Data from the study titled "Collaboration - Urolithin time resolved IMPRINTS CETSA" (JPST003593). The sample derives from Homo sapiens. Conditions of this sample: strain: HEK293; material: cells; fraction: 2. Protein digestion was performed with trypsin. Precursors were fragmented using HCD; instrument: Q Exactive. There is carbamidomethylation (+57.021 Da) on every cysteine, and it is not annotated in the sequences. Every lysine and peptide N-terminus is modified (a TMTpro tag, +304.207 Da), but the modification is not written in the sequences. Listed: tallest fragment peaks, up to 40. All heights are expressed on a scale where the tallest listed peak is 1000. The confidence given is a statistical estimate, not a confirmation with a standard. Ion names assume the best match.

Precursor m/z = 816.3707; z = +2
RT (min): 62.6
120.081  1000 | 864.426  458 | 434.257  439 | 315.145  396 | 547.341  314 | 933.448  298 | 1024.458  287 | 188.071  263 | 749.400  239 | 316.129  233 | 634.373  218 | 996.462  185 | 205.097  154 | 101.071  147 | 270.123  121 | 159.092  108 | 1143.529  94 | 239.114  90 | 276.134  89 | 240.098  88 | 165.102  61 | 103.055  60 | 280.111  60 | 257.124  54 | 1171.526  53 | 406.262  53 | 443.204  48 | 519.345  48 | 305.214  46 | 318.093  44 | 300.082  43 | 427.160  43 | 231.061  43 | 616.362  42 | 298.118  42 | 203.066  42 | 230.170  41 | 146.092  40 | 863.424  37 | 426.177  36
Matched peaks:
y1: 205.097
b1: 434.257
b2: 547.341
b3: 634.373
b4: 749.400
b5: 864.426
b6: 1024.458
b7: 1171.526
y2-H2O: 315.145
y2-NH3: 316.129
y3-H2O: 443.204
b3-H2O: 616.362
a1: 406.262
a2: 519.345
a6: 996.462
a7: 1143.529
SD internal: 203.066
DD internal: 231.061
QQ internal: 257.124
FQ internal: 276.134
SDD-H2O internal: 300.082
SDD internal: 318.093
imm. Q: 101.071
imm. F: 120.081
imm. W: 159.092
cleaved tag: 305.214
Rank 1: ELSDDCFQQW - almost certain, 99%
Modified residues: only the fixed ones
Elemental formula: C65[13C]7H103N15[15N]2O24S
Theoretical neutral mass: 1630.7258 Da
Error: +0.6 ppm
Species: Homo sapiens
Observed mass: 1630.727 Da
Order not shown by the fragments: none